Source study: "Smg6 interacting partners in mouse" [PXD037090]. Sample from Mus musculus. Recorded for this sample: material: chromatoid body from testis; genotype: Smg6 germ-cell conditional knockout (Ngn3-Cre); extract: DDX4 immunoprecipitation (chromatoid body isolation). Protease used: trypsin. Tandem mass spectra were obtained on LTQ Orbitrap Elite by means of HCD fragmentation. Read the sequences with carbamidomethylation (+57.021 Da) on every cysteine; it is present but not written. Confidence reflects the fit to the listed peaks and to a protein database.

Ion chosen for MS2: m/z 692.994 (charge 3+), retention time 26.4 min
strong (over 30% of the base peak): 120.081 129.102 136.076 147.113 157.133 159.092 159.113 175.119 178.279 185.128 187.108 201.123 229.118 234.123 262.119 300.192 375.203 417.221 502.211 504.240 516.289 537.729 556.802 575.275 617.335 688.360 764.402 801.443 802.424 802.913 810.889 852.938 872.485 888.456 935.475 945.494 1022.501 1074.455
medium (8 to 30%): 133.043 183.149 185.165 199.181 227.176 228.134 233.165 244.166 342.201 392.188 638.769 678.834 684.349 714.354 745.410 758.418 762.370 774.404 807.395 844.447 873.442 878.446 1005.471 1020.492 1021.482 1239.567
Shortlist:
#1 (ac)-MDNSGKQAEAMALLAEAER - 99%
PTMs: acetylation on the N-terminus; Chemical formula: C84H141N25O32S2; Explained intensity: 25%; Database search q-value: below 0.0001; Protein: Alpha-soluble NSF attachment protein (Napa, Q9DB05); Location: 1-19; Neutral mass: 2075.960 Da; Residues the ladder does not order: M1-E9, A17-E18
Interpreted peaks:
688.360  y6
575.275  y5
375.203  y3
537.729  b10++
1074.455  b10
175.119  y1
801.443  y7
872.485  y8
504.240  y4
502.211  b9++
638.769  b12++
Likely also present: NFLYDIAGCSGNFTVQNR, charge 3, m/z 692.66; its peaks: b2 262.119, y3 417.221, y4 516.289, y5 617.335, y6 764.402, y7 878.446, y8 935.475, y9 1022.501